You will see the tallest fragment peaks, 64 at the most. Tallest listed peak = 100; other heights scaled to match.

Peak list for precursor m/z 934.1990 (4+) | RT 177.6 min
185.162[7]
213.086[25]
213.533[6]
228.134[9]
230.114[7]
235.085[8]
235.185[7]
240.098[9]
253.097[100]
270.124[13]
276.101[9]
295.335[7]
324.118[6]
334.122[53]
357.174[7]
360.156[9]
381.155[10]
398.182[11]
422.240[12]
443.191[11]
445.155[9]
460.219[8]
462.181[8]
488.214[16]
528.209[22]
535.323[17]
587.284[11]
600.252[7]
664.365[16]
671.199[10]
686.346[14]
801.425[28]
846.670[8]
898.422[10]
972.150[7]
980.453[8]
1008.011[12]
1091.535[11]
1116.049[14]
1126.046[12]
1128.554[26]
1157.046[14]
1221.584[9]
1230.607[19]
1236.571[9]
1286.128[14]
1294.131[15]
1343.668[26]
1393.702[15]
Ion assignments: 422.240 is y3 +FQK, 535.323 is y4 +L, 664.365 is y5 +E, 801.425 is y6 +H, 1008.011 is y17^2+, 1116.049 is y19^2+ +TD, 1294.131 is y22^2+ +QEV, 1343.668 is y23^2+ +V, 1091.535 is y29^3+, 334.122 is b2 +WM[Oxidation], 462.181 is b3 +Q, 1221.584 is y21-NH3^2+, 270.124 is b2-CH4SO, 398.182 is b3-CH4SO, 445.155 is b3-NH3, 980.453 is b17-NH3^2+, 228.134 is internal-GAV, 357.174 is internal-VQE, 360.156 is internal-PDF, 488.214 is internal-QPDF, 587.284 is internal-PDFGAV
Ranking:
- WM[Oxidation]QPDFGAVVQEVTDRTGEELSAEQIHELFQK (90%)
Calculated monoisotopic mass: 3732.7730 Da
Precursor error: -1.6 ppm
Cleavages seen: 10 of 31
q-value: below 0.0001
Protein's organism: Chlorobaculum tepidum
Precursor neutral mass: 3732.767 Da
Residues whose order the peaks leave open: W1-M2, P4-V9, Q11-V13, T14-D15, R16-I26, F30-K32

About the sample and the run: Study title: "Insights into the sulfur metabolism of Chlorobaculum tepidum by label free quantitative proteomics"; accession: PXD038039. The sample was prepared from Chlorobaculum tepidum TLS. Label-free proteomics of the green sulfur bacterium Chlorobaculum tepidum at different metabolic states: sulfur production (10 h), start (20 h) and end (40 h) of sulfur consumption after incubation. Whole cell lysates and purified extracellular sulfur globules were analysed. The protease here was trypsin. Fragmented using HCD.